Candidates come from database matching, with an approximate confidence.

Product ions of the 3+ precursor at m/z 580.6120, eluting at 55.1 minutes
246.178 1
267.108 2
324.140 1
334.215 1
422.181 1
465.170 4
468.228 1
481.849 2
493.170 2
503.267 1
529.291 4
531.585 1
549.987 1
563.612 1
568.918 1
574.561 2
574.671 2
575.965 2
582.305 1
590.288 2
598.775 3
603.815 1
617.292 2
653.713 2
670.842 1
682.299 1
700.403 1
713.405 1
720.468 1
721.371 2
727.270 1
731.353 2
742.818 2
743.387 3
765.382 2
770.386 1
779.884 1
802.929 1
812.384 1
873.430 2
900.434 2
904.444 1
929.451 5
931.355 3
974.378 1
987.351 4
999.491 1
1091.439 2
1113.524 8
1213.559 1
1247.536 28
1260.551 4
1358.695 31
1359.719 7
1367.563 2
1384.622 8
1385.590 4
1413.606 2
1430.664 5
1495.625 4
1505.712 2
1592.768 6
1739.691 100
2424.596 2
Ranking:
1. FSM(ox)PGFKGEGPEVDVK | 90%
PTMs: oxidation on M3 | Calculated mass: 1738.8236 Da | Mass error: -5.4 ppm | Intensity explained: 17% | Bonds covered: 6 of 15 | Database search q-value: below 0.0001 | Species: Homo sapiens | Precursor neutral mass: 1738.814 Da
Assignments: 246.178 -> y2 | 743.387 -> y7 | 929.451 -> y9 | 1358.695 -> y13 | 1505.712 -> y14 | 1592.768 -> y15 | 531.585 -> y15^3 | 670.842 -> y13-H2O^2

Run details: The sample was prepared from Homo sapiens. Recorded for this sample: material: esophageal biopsy. Peptides were generated by digestion with trypsin. MS instrument: timsTOF Pro 2.